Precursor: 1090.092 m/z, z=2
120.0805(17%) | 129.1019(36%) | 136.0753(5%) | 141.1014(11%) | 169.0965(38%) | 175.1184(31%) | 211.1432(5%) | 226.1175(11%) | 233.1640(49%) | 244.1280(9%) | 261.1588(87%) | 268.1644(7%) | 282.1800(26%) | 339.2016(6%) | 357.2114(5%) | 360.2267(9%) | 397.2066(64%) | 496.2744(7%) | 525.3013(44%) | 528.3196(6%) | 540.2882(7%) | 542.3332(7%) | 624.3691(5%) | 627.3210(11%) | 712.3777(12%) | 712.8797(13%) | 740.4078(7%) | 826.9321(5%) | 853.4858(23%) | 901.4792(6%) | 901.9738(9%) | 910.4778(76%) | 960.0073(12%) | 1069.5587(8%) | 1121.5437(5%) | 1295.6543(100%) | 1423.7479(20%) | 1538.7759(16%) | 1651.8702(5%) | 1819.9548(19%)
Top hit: LFVPALDKPETDLLSHLDR [high, 99%]
Formula: C99H159N25O30 | Matched intensity: 89% | Backbone bonds with an ion: 12 of 18 | From protein: Dual specificity protein phosphatase 12 (DUSP12, Q9UNI6) | Protein positions: 78-96 | Neutral mass: 2178.169 Da | Order taken from the database: L1-F2, P4-A5, P9-E10, T11-D12, H16-D18
Interpreted peaks:
120.0805(17%) = imm F | 129.1019(36%) = none | 136.0753(5%) = none | 141.1014(11%) = int. PA-CO | 169.0965(38%) = int. PA | 175.1184(31%) = y1 | 211.1432(5%) = none | 226.1175(11%) = none | 233.1640(49%) = a2 | 244.1280(9%) = int. DK | 261.1588(87%) = b2 | 268.1644(7%) = int. VPA | 282.1800(26%) = int. PAL | 339.2016(6%) = none | 357.2114(5%) = int. LDK | 360.2267(9%) = b3 | 397.2066(64%) = int. PALD | 496.2744(7%) = none | 525.3013(44%) = int. PALDK | 528.3196(6%) = b5 | 540.2882(7%) = y4 | 542.3332(7%) = none | 624.3691(5%) = none | 627.3210(11%) = y5 | 712.3777(12%) = y12²⁺ | 712.8797(13%) = y12²⁺ 13C | 740.4078(7%) = y6 | 826.9321(5%) = none | 853.4858(23%) = y7 | 901.4792(6%) = y16-H2O²⁺ | 901.9738(9%) = y16-H2O²⁺ 13C | 910.4778(76%) = y16²⁺ | 960.0073(12%) = y17²⁺ | 1069.5587(8%) = y9 | 1121.5437(5%) = none | 1295.6543(100%) = y11 | 1423.7479(20%) = y12 | 1538.7759(16%) = y13 | 1651.8702(5%) = y14 | 1819.9548(19%) = y16

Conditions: The material is from Homo sapiens. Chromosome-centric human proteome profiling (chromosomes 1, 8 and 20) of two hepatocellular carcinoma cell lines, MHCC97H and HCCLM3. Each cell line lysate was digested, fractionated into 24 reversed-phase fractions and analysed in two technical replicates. The sample: run type: fraction series; strain: HCCLM3; material: cells; health: hepatocellular carcinoma; method: Q Exactive, data-dependent LC-MS/MS. Dissociation method: HCD.